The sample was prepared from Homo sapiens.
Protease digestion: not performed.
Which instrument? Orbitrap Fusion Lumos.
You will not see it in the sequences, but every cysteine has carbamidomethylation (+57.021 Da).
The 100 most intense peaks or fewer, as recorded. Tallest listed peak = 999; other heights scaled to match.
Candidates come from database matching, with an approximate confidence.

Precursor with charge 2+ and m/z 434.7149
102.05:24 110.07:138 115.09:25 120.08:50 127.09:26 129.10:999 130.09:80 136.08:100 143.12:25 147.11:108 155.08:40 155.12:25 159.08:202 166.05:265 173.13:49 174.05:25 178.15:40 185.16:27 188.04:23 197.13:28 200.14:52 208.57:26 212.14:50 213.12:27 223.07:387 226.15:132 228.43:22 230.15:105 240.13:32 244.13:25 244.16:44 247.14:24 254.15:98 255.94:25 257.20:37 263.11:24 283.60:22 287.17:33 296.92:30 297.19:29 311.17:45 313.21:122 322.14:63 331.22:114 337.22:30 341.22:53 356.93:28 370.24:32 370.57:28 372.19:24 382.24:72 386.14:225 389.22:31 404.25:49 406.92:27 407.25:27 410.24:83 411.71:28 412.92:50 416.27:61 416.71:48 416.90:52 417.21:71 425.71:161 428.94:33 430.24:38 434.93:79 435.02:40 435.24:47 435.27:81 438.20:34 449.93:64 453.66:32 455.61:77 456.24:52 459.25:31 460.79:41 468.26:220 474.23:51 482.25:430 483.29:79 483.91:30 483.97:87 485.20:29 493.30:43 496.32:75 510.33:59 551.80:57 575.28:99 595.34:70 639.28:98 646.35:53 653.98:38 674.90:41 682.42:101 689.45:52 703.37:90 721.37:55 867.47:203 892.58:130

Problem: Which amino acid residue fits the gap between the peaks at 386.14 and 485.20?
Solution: Gap: 99.06 | Match: valine (V) | Residue mass: 99.07

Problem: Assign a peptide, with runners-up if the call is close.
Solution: TKGPVYGM(ox) 0.99

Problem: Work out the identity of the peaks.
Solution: y2 at 223.07, y1 at 166.05, y3 at 386.14, y2-CH4SO at 159.08, parent-H2O++ at 425.71, b2 at 230.15, Imm-Y at 136.08, y6-CH4SO at 575.28, internal-GPV at 254.15, y6 at 639.28, b7 at 703.37, b5 at 483.29, internal-KGPV at 382.24, internal-GPVY at 417.21, y3-CH4SO at 322.14, b6 at 646.35, b2-H2O at 212.14, b3 at 287.17, y4 at 485.20, b2-NH3 at 213.12, y1-CH4SO at 102.05

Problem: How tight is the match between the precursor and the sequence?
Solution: The calculated value is m/z 434.7153, and the resulting error is -0.9 ppm.